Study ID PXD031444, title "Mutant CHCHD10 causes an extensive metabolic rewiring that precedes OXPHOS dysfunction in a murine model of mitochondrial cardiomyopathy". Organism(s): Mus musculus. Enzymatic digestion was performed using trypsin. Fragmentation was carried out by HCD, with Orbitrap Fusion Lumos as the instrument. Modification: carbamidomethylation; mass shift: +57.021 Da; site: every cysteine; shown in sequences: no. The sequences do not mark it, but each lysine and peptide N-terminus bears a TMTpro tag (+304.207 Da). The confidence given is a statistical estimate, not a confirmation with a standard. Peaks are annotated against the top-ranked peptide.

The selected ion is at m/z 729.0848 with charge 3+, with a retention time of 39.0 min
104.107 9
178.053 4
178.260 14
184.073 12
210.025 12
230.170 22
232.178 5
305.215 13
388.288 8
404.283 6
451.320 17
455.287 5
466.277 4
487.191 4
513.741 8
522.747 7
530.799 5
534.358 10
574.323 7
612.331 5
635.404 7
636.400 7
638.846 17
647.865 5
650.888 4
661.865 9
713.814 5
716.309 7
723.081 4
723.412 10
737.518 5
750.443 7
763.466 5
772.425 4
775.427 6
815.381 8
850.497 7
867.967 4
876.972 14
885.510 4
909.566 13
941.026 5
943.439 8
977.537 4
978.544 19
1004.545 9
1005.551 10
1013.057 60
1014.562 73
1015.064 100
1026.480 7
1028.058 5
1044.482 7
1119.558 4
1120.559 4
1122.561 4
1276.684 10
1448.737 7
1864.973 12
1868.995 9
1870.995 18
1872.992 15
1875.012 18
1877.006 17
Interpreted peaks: 451.32 -> y1 +K, 636.40 -> y3 +GQ, 750.44 -> y4 +N, 1276.68 -> y8, 638.85 -> y8++, 1448.74 -> y10 +GD, 737.52 -> b1 +K, 909.57 -> b3 +GD, 455.29 -> b3++, 530.80 -> b4++ +E[Cation:Na], 612.33 -> b5++ +Y, 661.87 -> b6++ +V, 775.43 -> b8++ +IN, 867.97 -> b10++ +GQ, 723.08 -> prec-H2O+++, 723.41 -> prec-NH3+++, 305.22 -> tag ion
Plausible peptides:
#1 KGDEYVINGQK and a sodium ion in place of a proton (+21.982 Da), position not fixed by the fragments (confidence 0.90)
Taxon: Mus musculus; Measured neutral mass: 2184.233 Da